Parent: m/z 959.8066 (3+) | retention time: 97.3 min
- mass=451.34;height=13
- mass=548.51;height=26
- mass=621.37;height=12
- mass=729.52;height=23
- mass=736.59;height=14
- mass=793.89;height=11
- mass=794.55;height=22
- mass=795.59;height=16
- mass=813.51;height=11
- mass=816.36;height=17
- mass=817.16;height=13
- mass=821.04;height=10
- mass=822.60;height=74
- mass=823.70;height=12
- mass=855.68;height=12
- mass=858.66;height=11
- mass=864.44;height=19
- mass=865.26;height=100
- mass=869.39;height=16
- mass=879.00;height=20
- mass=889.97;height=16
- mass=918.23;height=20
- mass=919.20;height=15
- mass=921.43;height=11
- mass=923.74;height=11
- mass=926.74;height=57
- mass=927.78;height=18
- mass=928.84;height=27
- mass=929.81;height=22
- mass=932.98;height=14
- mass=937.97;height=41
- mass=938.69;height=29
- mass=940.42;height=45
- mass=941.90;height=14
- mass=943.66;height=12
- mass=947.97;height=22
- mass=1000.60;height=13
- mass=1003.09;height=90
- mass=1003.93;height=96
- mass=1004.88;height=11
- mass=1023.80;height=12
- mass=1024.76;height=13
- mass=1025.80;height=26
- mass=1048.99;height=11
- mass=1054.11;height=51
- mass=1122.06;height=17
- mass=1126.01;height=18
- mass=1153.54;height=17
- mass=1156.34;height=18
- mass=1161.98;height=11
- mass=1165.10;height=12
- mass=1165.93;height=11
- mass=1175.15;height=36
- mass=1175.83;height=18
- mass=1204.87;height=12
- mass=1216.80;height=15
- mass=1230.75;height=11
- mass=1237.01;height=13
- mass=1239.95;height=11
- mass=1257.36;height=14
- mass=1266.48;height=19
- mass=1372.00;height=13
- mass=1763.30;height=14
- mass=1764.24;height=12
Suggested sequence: (+304.21)-TTQFSC(+47.98)TLGEK(+304.21)FEETTADGR
Probability: 0.90
Elemental formula: C109[13C]14H195N27[15N]4O45S; Calculated monoisotopic mass: 2876.3995 Da; Error: -0.5 ppm; Intensity explained: 21%; Source protein: Fatty acid-binding protein 5 (FABP5, Q01469); Position in protein: 62-81; Taxon: Homo sapiens
Interpreted peaks: 729.52 (y10(2+)), 793.89 (y11(2+)), 813.51 (y12-18(2+)), 822.60 (y12(2+)), 869.39 (b5), 879.00 (y13(2+)), 926.74 (b11(2+)), 1000.60 (b12(2+)), 1048.99 (y16(2+)), 1122.06 (y17(2+)), 1230.75 (b16(2+)), 1237.01 (y19(2+)), 1257.36 (b17-18(2+)), 1266.48 (b17(2+))

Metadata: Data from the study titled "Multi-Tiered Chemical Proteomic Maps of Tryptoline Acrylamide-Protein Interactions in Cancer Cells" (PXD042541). Biological source: Homo sapiens. Sample details: strain: Ramos; material: cells. Digest: trypsin. How were the ions fragmented? By CID. Fragment m/z values are accurate only to about 0.5.